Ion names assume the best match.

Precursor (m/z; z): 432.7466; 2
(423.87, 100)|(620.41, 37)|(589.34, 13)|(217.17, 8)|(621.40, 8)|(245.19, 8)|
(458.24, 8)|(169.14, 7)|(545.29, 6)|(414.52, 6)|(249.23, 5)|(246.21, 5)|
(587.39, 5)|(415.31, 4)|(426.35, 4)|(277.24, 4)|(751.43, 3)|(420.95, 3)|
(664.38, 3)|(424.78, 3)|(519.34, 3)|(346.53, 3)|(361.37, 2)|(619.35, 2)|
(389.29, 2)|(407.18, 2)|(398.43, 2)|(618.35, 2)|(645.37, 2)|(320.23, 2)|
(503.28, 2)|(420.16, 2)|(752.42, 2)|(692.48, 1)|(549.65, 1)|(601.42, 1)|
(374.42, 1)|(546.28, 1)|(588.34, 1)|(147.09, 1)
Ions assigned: {"423.87": "precursor-H2O++", "620.41": "y6+", "589.34": "a6+", "217.17": "a2+", "621.40": "y6+ 13C", "245.19": "b2+", "751.43": "y7+", "519.34": "y5+", "752.42": "y7+ 13C"}
Sequences that fit:
- LMTSLATK | 0.95
PTMs: none
Theoretical neutral mass: 863.4786 Da
Precursor error: +0.0 ppm
Share of listed intensity explained: 66%
Observed mass: 863.479 Da
Order taken from the database: S4-K8

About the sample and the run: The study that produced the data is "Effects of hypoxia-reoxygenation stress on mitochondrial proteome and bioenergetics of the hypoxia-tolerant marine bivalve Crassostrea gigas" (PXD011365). The sample comes from Magallana gigas. Sample details: material: gill mitochondria; extract: phosphoprotein-enriched mitochondrial proteins. Peptides were generated by digestion with trypsin. Fragments were measured at unit resolution, so match them within 0.5 m/z.